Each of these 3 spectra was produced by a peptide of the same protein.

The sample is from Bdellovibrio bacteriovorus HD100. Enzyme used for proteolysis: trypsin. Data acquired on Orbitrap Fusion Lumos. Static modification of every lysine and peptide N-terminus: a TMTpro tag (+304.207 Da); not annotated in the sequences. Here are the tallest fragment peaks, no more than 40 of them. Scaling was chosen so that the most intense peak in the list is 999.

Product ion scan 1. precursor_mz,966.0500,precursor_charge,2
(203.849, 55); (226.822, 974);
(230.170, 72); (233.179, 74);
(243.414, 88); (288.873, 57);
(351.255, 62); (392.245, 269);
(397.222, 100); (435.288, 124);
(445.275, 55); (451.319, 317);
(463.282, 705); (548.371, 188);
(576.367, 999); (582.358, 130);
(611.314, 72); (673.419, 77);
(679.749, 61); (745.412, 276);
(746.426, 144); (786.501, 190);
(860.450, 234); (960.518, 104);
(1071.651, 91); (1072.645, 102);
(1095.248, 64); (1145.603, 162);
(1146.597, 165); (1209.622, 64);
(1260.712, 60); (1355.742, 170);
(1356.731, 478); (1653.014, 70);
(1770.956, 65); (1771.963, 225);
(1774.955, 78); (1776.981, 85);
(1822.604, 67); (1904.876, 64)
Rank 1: SALPIWVDYMK - very strong
Annotation:
576.367	b3
463.282	b2
451.319	y1
392.245	b1
860.450	y4
786.501	b5
548.371	a3
1355.742	y8
1146.597	y6 M+1
1145.603	y6
582.358	y2
435.288	a2
1072.645	b7 M+1
397.222	internal-PIW
1071.651	b7
673.419	b4
611.314	internal-PIWVD
445.275	b2-H2O

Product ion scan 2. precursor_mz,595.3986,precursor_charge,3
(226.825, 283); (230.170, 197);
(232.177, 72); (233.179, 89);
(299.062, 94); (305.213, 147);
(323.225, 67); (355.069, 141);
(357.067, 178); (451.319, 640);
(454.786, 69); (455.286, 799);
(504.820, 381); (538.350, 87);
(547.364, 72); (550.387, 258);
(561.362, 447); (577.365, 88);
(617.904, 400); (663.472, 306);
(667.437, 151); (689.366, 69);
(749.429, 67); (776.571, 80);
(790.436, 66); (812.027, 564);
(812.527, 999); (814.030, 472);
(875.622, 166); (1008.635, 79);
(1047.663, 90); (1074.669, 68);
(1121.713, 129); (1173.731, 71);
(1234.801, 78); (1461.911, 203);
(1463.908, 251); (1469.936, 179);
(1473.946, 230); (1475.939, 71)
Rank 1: KGDVILVK - very strong
Annotation:
455.286	b3^2
451.319	y1
561.362	b5^2
617.904	b6^2
504.820	b4^2
663.472	y3
550.387	y2
875.622	y5
667.437	b7^2
305.213	whole tag
1121.713	b5
1047.663	y7
1008.635	b4
1234.801	b6

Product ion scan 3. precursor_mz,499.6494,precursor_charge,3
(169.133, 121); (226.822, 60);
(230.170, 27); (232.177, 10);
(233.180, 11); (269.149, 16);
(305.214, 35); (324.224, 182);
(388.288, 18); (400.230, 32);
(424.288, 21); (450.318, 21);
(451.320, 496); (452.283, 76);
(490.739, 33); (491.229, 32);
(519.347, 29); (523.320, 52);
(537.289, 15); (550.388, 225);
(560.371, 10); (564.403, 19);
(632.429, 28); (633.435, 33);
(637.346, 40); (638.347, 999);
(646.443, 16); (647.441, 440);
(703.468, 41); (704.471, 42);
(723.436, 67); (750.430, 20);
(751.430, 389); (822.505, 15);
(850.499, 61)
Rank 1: FADIVPVK - very strong
Annotation:
638.347	b3
451.320	y1
647.441	y3
751.430	b4
550.388	y2
324.224	y3^2
452.283	b1
723.436	a4
850.499	b5
523.320	b2
305.214	whole tag
424.288	a1
822.505	a5

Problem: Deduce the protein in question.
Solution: Penicillin-binding protein 1A (mrcA, Q6MRC8).

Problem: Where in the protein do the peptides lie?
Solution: FADIVPVK (361-368), KGDVILVK (445-452), SALPIWVDYMK (820-830).

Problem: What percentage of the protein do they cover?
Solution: Coverage: 27 of 898 residues, 3%.